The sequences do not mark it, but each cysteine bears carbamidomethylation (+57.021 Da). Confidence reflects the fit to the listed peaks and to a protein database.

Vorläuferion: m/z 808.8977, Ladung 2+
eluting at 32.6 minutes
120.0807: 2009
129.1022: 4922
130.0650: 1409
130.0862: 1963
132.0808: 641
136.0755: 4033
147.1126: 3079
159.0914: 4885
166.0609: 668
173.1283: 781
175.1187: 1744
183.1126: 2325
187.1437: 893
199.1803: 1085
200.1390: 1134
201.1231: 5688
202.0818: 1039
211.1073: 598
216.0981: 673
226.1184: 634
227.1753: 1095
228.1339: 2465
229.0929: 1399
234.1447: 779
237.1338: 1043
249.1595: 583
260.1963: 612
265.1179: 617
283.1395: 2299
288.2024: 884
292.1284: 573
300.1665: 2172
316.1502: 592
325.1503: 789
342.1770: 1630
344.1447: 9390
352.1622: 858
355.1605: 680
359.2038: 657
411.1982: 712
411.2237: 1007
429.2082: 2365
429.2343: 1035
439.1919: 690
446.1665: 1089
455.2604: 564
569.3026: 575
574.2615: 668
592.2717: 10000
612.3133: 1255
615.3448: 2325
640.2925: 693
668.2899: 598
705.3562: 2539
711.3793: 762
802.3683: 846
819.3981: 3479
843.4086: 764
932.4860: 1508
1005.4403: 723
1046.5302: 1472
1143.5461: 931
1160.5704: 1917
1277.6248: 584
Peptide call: IDDINNLNIYEH(ox)K, good, 90%
PTMs: oxidation on H12
Molecular formula: C70H109N19O25
Calculated monoisotopic mass: 1615.7842 Da
Share of listed intensity explained: 65%
Backbone bonds with an ion: 10 of 12
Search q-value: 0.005
From protein: High molecular weight rhoptry protein 2 (RhopH2, C0H571)
Residues: 323-335
Precursor neutral mass: 1615.781 Da
Order taken from the database: I1-D3
Fragment annotation: [(129.1022, "y1-H2O"), (130.0862, "y1-NH3"), (136.0755, "Y immonium"), (147.1126, "y1"), (200.1390, "internal IN-CO"), (201.1231, "a2"), (211.1073, "b2-H2O"), (228.1339, "internal IN"), (229.0929, "internal NN"), (283.1395, "y2-NH3"), (300.1665, "y2"), (316.1502, "a3"), (342.1770, "internal INN"), (344.1447, "b3"), (411.1982, "y3-H2O"), (429.2082, "y3"), (446.1665, "internal YEH(ox)"), (455.2604, "internal INNL"), (574.2615, "y4-H2O"), (592.2717, "y4"), (668.2899, "b6-NH3"), (705.3562, "y5"), (802.3683, "y6-NH3"), (819.3981, "y6"), (932.4860, "y7"), (1046.5302, "y8"), (1143.5461, "y9-NH3"), (1160.5704, "y9")]

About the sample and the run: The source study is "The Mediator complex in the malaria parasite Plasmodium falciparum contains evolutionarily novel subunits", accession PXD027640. Sampled organism(s): Plasmodium falciparum 3D7. Sample conditions: strain: 3D7; genotype: PfMed31 HA-tagged; treatment: bait: PfMed31-HA. Protease for the digest: trypsin. Acquired on Q Exactive.